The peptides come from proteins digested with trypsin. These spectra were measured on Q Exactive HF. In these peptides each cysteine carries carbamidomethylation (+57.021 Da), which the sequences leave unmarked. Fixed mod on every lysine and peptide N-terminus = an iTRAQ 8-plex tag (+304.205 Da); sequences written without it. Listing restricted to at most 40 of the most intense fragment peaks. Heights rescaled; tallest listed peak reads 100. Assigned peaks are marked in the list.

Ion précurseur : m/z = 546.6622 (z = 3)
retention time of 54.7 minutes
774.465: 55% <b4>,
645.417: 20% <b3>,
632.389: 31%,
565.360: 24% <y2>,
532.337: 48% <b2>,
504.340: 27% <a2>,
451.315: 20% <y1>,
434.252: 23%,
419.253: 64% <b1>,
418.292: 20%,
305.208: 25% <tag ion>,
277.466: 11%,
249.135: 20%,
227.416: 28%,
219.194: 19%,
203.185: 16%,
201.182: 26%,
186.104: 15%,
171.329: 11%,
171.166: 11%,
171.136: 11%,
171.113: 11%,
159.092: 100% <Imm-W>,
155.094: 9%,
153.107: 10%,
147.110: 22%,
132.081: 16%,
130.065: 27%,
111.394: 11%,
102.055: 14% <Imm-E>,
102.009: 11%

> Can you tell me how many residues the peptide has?
A total of 8 residues.

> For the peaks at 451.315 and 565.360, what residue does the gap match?
For a gap of 114.045, the match is asparagine (N), with residue mass 114.043.

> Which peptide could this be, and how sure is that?
NLLEWLNK
Assignment confidence: 99%